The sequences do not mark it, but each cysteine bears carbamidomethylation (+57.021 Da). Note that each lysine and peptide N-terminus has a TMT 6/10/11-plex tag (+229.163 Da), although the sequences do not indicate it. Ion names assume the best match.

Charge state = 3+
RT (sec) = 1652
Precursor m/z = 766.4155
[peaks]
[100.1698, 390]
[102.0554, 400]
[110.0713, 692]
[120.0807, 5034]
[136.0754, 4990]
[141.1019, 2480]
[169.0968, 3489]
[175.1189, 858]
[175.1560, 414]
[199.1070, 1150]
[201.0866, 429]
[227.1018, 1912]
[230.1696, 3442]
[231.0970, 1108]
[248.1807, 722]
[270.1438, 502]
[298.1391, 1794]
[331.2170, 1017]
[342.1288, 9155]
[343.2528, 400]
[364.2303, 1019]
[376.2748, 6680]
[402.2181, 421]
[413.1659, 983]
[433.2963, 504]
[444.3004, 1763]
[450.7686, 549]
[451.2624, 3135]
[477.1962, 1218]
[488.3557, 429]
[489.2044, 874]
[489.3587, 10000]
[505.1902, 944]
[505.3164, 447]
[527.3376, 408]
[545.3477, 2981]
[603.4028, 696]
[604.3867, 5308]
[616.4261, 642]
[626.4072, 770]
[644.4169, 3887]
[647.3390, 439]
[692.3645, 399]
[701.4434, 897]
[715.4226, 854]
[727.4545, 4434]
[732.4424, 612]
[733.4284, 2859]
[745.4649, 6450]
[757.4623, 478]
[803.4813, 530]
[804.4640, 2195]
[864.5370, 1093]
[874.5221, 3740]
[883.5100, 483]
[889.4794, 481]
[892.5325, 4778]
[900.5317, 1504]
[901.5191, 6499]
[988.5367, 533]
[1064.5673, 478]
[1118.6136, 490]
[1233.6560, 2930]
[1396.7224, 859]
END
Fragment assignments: 376.2748 [y1 +K]; 489.3587 [y2 +L]; 604.3867 [y3 +N[Deamidated]]; 733.4284 [y4 +E]; 804.4640 [y5 +A]; 901.5191 [y6 +P]; 451.2624 [y6++]; 331.2170 [b1 +T]; 444.3004 [b2 +I]; 545.3477 [b3 +T]; 644.4169 [b4 +V]; 745.4649 [b5 +T]; 892.5325 [b6 +F]; 1233.6560 [b9 +PED]; 1396.7224 [b10 +Y]; 715.4226 [y4-H2O]; 883.5100 [y6-H2O]; 527.3376 [b3-H2O]; 626.4072 [b4-H2O]; 727.4545 [b5-H2O]; 874.5221 [b6-H2O]; 616.4261 [a4]; 864.5370 [a6]; 141.1019 [internal PA-CO]; 169.0968 [internal PA]; 199.1070 [internal PE-CO]; 201.0866 [internal AE]; 227.1018 [internal PE]; 298.1391 [internal PAE]; 342.1288 [internal PED]; 413.1659 [internal PAEN[Deamidated]]; 505.1902 [internal PEDY]; 102.0554 [immonium E]; 120.0807 [immonium F]; 136.0754 [immonium Y]; 230.1696 [whole tag]
First choice: TITVTFPEDYPAEN[Deamidated]LK
Chance of being right: 0.99
Chemical formula: C100[13C]8H167N19[15N]2O33; Calculated mass: 2296.2244 Da; Precursor error: +0.1 ppm; Share of listed intensity explained: 86%; Bond coverage: 13 of 15; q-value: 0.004; Protein: Trigger factor (tig, A0A5P6NCR0); Species: Qipengyuania flava; Observed mass: 2296.225 Da; Residues the ladder does not order: P7-D9

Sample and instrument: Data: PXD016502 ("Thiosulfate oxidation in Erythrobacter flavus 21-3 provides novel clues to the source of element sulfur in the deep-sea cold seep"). Species sampled: Qipengyuania flava. The sample: strain: 21-3; genome: CP032228; material: cells; genotype: wild type; medium: 2216E marine broth in artificial seawater. The protein sample was treated with trypsin for digestion. Measured on Q Exactive Plus (HCD).